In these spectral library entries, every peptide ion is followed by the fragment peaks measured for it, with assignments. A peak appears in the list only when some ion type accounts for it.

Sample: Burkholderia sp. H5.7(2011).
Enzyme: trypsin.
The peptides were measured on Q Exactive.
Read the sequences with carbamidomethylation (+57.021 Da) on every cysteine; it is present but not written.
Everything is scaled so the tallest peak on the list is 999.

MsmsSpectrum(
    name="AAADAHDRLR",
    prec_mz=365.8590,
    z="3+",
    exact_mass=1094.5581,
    msms={
    86.097: (123, "immonium L/I"),
    110.072: (146, "immonium H"),
    112.087: (62, "immonium R-NH3"),
    115.087: (898, "a2+"),
    143.082: (469, "b2+"),
    158.093: (27, "y1-NH3+"),
    159.076: (49, "internal AD-CO"),
    175.119: (206, "y1+"),
    187.071: (45, "internal AD"),
    209.105: (45, "internal AH"),
    222.655: (46, "y3++"),
    253.093: (31, "internal HD"),
    258.109: (45, "internal AAD"),
    288.203: (56, "y2+"),
    318.502: (28, "y8+++"),
    324.129: (45, "internal DAH"),
    340.186: (109, "y5-NH3++"),
    348.699: (76, "y5++"),
    375.212: (26, "y6-H2O++"),
    375.704: (121, "y6-NH3++"),
    384.217: (999, "y6++"),
    427.279: (39, "y3-NH3+"),
    433.218: (83, "y7-NH3++"),
    441.731: (347, "y7++"),
    444.304: (150, "y3+"),
    468.247: (50, "y8-H2O++"),
    468.738: (142, "y8-NH3++"),
    477.250: (963, "y8++"),
    504.256: (102, "y9-NH3++"),
    512.768: (603, "y9++"),
    542.305: (109, "y4-NH3+"),
    679.360: (35, "y5-NH3+"),
    750.394: (35, "y6-NH3+")
}
)
Probability: 99%

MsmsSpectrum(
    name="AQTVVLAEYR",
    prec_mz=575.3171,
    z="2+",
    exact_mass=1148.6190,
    msms={
    84.045: (60, "immonium E-H2O"),
    86.097: (183, "immonium L/I"),
    101.071: (35, "immonium Q"),
    136.075: (76, "immonium Y"),
    158.092: (42, "y1-NH3+"),
    172.108: (37, "a2+"),
    173.128: (84, "internal TV-CO"),
    175.118: (135, "y1+"),
    183.076: (353, "b2-NH3+"),
    183.113: (48, "internal TV-H2O"),
    200.103: (635, "b2+"),
    201.123: (105, "internal TV"),
    212.104: (27, "internal QT-H2O"),
    230.114: (14, "internal QT"),
    282.180: (17, "internal TVV-H2O"),
    283.139: (302, "b3-H2O+"),
    284.120: (64, "b3-NH3+"),
    300.191: (44, "internal TVV"),
    301.151: (199, "b3+"),
    321.154: (65, "y2-NH3+"),
    338.181: (333, "y2+"),
    382.207: (151, "b4-H2O+"),
    400.218: (37, "b4+"),
    521.232: (14, "y4-NH3+"),
    530.792: (46, "y9-H2O++"),
    538.261: (309, "y4+"),
    634.316: (33, "y5-NH3+"),
    651.345: (592, "y5+"),
    750.413: (919, "y6+"),
    849.482: (403, "y7+"),
    932.510: (29, "y8-H2O+"),
    950.529: (999, "y8+"),
    1061.556: (48, "y9-NH3+")
}
)
Probability: 99%

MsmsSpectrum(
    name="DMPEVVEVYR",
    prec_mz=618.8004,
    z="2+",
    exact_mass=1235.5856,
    msms={
    102.055: (42, "immonium E"),
    136.076: (141, "immonium Y"),
    175.119: (175, "y1+"),
    199.107: (405, "internal PE-CO"),
    219.080: (422, "a2+"),
    227.102: (753, "internal PE"),
    247.074: (70, "b2+"),
    326.171: (329, "internal PEV"),
    338.182: (67, "y2+"),
    437.249: (79, "y3+"),
    495.766: (690, "y8++"),
    554.282: (50, "internal PEVVE"),
    566.292: (333, "y4+"),
    665.361: (784, "y5+"),
    764.428: (999, "y6+"),
    893.471: (444, "y7+"),
    990.519: (691, "y8+")
}
)
Probability: 99%